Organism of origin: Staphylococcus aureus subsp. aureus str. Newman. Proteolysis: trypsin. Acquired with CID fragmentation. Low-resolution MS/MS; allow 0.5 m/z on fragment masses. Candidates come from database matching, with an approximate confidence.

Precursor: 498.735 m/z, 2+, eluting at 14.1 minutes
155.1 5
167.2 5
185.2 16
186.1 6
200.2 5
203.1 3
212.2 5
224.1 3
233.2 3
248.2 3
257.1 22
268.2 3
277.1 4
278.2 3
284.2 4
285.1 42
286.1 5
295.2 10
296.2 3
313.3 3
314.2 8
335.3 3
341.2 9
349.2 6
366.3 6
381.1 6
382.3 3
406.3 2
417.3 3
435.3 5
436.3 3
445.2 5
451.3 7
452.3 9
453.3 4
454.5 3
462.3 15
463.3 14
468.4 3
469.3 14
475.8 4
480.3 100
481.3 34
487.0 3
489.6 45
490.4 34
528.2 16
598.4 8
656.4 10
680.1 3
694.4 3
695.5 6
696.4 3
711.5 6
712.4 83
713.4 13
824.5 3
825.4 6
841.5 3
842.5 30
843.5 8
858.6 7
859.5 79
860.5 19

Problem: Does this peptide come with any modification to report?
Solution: Yes, report a heavy SILAC label on K8.

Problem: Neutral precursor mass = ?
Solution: Neutral mass: 995.455 Da; formula: (m/z − 1.00728) × 2.

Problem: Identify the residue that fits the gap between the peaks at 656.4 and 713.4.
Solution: gap=57.0; residue=glycine (G); residue mass=57.0

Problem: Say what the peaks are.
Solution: 155.1 = y1 +K[+8.0142] | 284.2 = y2 +E | 341.2 = y3 +G | 469.3 = y4 +Q | 598.4 = y5 +E | 712.4 = y6 +N | 859.5 = y7 +F | 285.1 = b2 +HF | 528.2 = b4 +NE | 656.4 = b5 +Q | 713.4 = b6 +G | 842.5 = b7 +E | 451.3 = y4-H2O | 452.3 = y4-NH3 | 694.4 = y6-H2O | 841.5 = y7-H2O | 825.4 = b7-NH3 | 257.1 = a2 | 489.6 = p-H2O++ | 843.5 = b7 isotope | 860.5 = y7 isotope

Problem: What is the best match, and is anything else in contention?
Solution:
#1 HFNEQGEK[+8.0142]	near certain, 99%

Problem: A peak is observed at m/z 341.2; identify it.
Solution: m/z: 341.2 | Ion: y3 | Description: the last 3 residues (GEK), charge 1+

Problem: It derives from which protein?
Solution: Uncharacterized protein (NWMN_1736, A0A0H3K974), residues 219 to 226.